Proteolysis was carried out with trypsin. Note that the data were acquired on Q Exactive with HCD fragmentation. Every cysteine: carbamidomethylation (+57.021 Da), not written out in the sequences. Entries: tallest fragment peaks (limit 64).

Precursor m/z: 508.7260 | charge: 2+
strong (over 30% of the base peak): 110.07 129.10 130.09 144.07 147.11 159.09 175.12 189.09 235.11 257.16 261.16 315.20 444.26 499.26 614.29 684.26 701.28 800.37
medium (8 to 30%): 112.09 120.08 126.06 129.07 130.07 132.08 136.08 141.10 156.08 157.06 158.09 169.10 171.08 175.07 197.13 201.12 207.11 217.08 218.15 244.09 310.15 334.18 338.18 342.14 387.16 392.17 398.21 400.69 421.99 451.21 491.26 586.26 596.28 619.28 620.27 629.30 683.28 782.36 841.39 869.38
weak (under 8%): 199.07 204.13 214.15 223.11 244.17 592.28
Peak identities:
- y1, 147.11
- y2, 204.13
- y3, 261.16
- y4, 398.21
- y5, 499.26
- y6, 614.29
- y7, 800.37
- y7 2+, 400.69
- y8 2+, 451.21
- b2, 217.08
- y1-H2O, 129.10
- y1-NH3, 130.09
- y6-H2O, 596.28
- y7-H2O, 782.36
- y7-NH3 2+, 392.17
- b2-H2O, 199.07
- a2, 189.09
- imm. H, 110.07
- imm. W, 159.09
Possible peptides:
#1 DTWDTHGGK 0.99
Modified residues: none; Formula: C43H61N13O16; Calculated mass: 1015.4359 Da; Error: +1.5 ppm; Share of listed intensity explained: 43%; Bonds covered: 8 of 8; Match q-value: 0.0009; Neutral mass: 1015.437 Da; Residues the ladder does not order: none